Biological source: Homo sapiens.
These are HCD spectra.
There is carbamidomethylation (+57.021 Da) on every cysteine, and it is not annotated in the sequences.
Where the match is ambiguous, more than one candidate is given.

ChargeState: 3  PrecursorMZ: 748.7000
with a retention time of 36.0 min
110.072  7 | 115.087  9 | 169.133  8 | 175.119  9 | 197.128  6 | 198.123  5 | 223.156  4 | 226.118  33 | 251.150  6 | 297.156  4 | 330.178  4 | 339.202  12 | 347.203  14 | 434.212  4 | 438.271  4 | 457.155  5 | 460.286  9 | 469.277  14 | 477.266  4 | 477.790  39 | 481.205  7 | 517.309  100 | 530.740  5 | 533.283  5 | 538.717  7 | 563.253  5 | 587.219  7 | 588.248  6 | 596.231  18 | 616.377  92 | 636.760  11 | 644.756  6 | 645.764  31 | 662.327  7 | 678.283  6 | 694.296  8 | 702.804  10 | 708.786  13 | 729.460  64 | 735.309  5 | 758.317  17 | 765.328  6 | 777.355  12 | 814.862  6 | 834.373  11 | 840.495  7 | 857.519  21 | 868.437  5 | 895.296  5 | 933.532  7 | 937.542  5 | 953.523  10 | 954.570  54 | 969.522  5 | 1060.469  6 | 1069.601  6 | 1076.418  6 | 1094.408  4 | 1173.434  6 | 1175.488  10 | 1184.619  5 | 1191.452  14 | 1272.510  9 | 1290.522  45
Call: VPAQHEDGPEDDPQLVGITAR (99%)
Modifications: none
Molecular formula: C95H150N28O35
Theoretical neutral mass: 2243.0818 Da
Mass error: -1.6 ppm
Backbone bonds with an ion: 15 of 20
What each peak is: y(5) (517.309) | y(6) (616.377) | y(7) (729.460) | y(9) (954.570) | b(12) (1290.522) | y(9)(2+) (477.790) | internal PQ (226.118) | b(12)(2+) (645.764) | y(8) (857.519) | b(14)(2+) (758.317) | y(9)-17(2+) (469.277) | y(3) (347.203) | internal PQL (339.202) | b(7) (777.355) | b(12)-18(2+) (636.760) | b(8) (834.373) | b(11) (1175.488) | b(12)-18 (1272.510) | y(1) (175.119) | y(4) (460.286) | a(2) (169.133) | b(13)(2+) (694.296) | Imm-H (110.072) | b(6) (662.327) | y(8)-17 (840.495) | b(10) (1060.469) | internal PAQHED (678.283) | b(2) (197.128) | b(15)(2+) (814.862) | y(10) (1069.601) | b(11)(2+) (588.248) | internal PAQHE (563.253) | b(5) (533.283) | y(9)-17 (937.542) | internal PQ-28 (198.123) | y(11) (1184.619) | internal PEDD (457.155) | b(10)(2+) (530.740) | internal PAQ (297.156) | y(3)-17 (330.178) | internal PAQH (434.212) | internal PQLV (438.271)